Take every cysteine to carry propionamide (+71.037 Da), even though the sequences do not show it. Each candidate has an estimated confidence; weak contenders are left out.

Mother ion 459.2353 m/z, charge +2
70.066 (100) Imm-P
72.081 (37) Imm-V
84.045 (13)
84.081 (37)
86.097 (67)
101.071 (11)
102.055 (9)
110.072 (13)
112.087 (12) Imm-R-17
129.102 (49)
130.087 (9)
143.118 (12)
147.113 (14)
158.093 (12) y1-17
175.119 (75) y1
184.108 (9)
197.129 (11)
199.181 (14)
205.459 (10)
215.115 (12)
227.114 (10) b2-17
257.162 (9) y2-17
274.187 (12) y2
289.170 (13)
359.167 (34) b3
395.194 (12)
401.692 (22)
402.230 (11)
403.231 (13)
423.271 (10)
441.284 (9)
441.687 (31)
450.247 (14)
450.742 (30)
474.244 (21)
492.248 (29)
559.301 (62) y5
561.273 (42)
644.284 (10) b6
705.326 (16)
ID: SRDPGMVR - 0.90
Modified residues: none
Calculated monoisotopic mass: 916.4549 Da
Error: +1.3 ppm
Matched intensity: 40%
Bond coverage: 3 of 7
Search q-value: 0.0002
Neutral mass: 916.456 Da
Order not fixed by the main ion series: S1-D3, P4-M6

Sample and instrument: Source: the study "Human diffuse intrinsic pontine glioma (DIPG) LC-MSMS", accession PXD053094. Sample source (organism): Homo sapiens. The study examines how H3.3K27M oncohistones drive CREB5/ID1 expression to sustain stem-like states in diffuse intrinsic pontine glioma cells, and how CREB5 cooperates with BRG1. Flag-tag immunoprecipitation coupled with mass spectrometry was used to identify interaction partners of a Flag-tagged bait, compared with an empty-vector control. Recorded for this sample: material: anti-Flag immunoprecipitate from whole-cell lysate; extract: Flag affinity pull-down, SDS-PAGE gel bands. Digestion was done with trypsin. Mass spectrometer: Q Exactive HF. Fragmentation method: HCD.